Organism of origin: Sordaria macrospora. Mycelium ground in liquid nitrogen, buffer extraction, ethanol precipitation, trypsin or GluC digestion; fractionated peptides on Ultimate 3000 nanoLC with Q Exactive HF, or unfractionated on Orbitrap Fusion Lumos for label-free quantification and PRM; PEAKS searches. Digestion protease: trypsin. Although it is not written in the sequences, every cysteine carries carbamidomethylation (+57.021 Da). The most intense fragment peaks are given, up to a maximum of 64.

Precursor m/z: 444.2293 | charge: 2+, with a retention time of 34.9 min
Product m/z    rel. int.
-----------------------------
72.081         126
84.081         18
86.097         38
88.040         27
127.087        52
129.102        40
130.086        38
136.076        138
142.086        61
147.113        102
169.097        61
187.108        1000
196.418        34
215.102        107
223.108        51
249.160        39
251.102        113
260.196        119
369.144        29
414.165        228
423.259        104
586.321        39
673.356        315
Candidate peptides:
1. DVSYYIK, 0.99
PTMs: none
Monoisotopic mass: 886.4436 Da
Error: +0.5 ppm
Protein: DNA ligase (SMACR_00082, A0A8S8ZKB7)
Position in protein: 591-597
Labelled peaks:
* 147.113 = y1
* 260.196 = y2
* 423.259 = y3
* 586.321 = y4
* 673.356 = y5
* 215.102 = b2
* 129.102 = y1-H2O
* 130.086 = y1-NH3
* 88.040 = a1
* 187.108 = a2
* 223.108 = int(SY-CO)
* 251.102 = int(SY)
* 414.165 = int(SYY)
* 72.081 = V immonium
* 84.081 = K-NH3 immonium
* 86.097 = L/I immonium
* 136.076 = Y immonium